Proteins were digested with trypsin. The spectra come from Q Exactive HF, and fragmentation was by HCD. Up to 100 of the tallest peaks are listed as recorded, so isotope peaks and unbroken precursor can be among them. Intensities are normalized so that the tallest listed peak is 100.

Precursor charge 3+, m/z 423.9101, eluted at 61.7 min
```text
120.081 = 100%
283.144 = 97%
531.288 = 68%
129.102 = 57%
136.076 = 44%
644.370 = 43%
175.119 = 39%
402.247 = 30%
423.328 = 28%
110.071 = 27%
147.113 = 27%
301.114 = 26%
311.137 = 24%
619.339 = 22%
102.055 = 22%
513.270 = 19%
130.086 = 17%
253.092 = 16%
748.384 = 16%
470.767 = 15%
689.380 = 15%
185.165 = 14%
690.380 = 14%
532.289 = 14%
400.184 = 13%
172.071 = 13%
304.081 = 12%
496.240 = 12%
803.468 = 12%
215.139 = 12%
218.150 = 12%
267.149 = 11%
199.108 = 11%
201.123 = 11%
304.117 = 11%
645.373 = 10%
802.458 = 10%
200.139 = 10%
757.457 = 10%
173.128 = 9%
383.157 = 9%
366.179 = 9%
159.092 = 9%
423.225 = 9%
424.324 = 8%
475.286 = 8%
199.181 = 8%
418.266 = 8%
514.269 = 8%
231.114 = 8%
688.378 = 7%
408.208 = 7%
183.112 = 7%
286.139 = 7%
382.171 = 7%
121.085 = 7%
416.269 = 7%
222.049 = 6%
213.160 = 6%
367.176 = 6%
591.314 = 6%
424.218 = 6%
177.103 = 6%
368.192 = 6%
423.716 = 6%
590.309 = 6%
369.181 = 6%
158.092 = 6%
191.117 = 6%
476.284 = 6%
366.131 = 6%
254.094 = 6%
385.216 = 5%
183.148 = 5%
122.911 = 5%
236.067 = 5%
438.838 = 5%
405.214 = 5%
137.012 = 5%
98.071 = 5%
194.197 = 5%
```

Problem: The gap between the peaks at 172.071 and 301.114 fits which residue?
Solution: The gap equals 129.043 and corresponds to glutamate (E), which has a residue mass of 129.043.

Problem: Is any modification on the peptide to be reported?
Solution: No, none to report.

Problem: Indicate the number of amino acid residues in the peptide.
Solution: 11 residues long.

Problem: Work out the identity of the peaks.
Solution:
102.06 E immonium
158.09 y(1)-NH3
172.07 b(2)
175.12 y(1)
286.14 internal GEV
301.11 b(3)
382.17 b(4)-H2O
383.16 b(4)-NH3
385.22 y(3)-NH3
400.18 b(4)
402.25 y(3)
496.24 b(5)-NH3
513.27 b(5)
514.27 b(5) isotope
531.29 y(4)
532.29 y(4) isotope
644.37 y(5)
645.37 y(5) isotope
757.46 y(6)

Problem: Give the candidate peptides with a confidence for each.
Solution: NGEVLLLENLR
Match probability: 99%
Other contenders: n/a

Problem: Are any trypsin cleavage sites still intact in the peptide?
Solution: There are none.